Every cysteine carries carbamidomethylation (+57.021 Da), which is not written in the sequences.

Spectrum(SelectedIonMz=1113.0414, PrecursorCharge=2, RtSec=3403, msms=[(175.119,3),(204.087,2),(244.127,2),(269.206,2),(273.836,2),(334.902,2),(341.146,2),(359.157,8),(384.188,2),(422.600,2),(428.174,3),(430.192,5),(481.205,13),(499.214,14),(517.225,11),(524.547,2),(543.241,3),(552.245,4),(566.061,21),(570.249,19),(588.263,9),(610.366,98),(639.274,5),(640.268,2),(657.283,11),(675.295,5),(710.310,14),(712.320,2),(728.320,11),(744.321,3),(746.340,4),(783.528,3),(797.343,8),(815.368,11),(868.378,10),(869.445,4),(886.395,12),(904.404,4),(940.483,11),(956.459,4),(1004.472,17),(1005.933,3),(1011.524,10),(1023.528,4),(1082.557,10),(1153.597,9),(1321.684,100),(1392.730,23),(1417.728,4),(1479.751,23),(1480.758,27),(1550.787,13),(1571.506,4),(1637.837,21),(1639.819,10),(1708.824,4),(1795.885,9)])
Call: ADTAASASASAPAAAAASGDPGPALR (confidence 0.99)
Modified residues: none
Elemental formula: C91H149N29O36
Monoisotopic mass: 2224.0720 Da
Precursor mass error: -1.7 ppm
Intensity explained: 74%
Backbone bonds with an ion: 15 of 25
Protein match: Lysine-specific demethylase 3B (KDM3B, Q7LBC6)
Precursor neutral mass: 2224.068 Da
Order not fixed by the main ion series: A1-A4, P12-A13, S18-D20, P21-L25
Peak labels:
| m/z | ion |
|---|---|
| 175.119 | y1 |
| 341.146 | b4-H2O |
| 359.157 | b4 |
| 430.192 | b5 |
| 499.214 | b6-H2O |
| 517.225 | b6 |
| 570.249 | b7-H2O |
| 588.263 | b7 |
| 610.366 | y6 |
| 657.283 | b8-H2O |
| 675.295 | b8 |
| 728.320 | b9-H2O |
| 746.340 | b9 |
| 869.445 | y9 |
| 886.395 | b11-H2O |
| 904.404 | b11 |
| 940.483 | y10 |
| 1011.524 | y11 |
| 1082.557 | y12 |
| 1153.597 | y13 |
| 1321.684 | y15 |
| 1392.730 | y16 |
| 1479.751 | y17 |
| 1480.758 | y17 isotope |
| 1550.787 | y18 |
| 1637.837 | y19 |
| 1795.885 | y21 |

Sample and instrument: Sample species: Homo sapiens. Sample conditions: strain: NB4; material: cells; medium: RPMI-1640; method: label-free nanoLC-MS/MS, Q Exactive, Top10 HCD. Precursors were fragmented using HCD.